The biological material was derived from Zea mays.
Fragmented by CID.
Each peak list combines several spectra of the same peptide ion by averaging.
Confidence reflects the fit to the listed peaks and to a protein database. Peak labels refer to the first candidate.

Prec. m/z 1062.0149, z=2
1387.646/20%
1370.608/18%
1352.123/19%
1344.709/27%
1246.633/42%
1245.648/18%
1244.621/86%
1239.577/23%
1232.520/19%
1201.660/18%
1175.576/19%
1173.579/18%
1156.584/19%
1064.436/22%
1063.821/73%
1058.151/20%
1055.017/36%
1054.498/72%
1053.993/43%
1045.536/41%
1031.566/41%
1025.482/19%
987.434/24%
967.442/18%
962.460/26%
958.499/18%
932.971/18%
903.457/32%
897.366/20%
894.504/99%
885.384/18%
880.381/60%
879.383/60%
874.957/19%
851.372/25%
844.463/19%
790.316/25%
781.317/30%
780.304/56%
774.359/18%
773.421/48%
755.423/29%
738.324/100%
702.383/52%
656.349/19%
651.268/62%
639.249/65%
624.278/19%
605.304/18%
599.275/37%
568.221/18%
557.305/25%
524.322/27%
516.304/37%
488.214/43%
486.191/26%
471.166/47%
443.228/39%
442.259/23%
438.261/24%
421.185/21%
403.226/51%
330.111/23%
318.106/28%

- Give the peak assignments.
  403.226: y3 | 516.304: y4 | 702.383: y5 | 773.421: y6 | 844.463: y7 | 958.499: y8 | 1045.536: y9 | 1173.579: y10 | 1244.621: y11 | 903.457: y16++ | 318.106: b3 | 488.214: b5 | 651.268: b6 | 780.304: b7 | 879.383: b8 | 755.423: y6-H2O | 1156.584: y10-NH3 | 781.317: b7 isotope | 880.381: b8 isotope

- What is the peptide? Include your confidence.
  MADLGYEVAQSNAAWILDR (almost certain)

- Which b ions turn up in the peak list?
  b3, b5, b6, b7 and b8.